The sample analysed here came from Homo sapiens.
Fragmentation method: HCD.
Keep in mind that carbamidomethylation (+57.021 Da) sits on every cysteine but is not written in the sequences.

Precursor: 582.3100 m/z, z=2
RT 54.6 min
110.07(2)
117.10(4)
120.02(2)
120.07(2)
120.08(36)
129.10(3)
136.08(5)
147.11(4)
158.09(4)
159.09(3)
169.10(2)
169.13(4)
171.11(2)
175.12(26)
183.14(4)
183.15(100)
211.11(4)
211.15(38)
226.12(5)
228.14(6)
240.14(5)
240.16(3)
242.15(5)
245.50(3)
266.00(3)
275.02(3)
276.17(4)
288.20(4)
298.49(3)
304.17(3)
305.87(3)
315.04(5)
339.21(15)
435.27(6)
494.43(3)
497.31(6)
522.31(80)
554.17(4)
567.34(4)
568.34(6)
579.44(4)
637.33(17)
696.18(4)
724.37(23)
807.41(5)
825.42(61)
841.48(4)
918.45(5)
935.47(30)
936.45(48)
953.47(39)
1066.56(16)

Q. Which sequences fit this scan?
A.
1. PLQTSDSFLR [firm]

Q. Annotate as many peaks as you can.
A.
- 120.08: Imm-F
- 158.09: y1-NH3
- 175.12: y1
- 183.15: a2
- 211.15: b2
- 242.15: internal LQ
- 288.20: y2
- 339.21: b3
- 435.27: y3
- 522.31: y4
- 637.33: y5
- 724.37: y6
- 807.41: y7-H2O
- 825.42: y7
- 935.47: y8-H2O
- 936.45: y8-NH3
- 953.47: y8
- 1066.56: y9

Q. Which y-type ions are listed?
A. y1, y2, y3, y4, y5, y6, y7, y8 and y9.

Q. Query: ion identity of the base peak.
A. The ion observed at m/z 183.15 is a2. It represents the first 2 residues (PL), charge 1+, minus CO.

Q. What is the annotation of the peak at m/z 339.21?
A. The annotation at m/z 339.21 is b3, which stands for the first 3 residues (PLQ), charge 1+.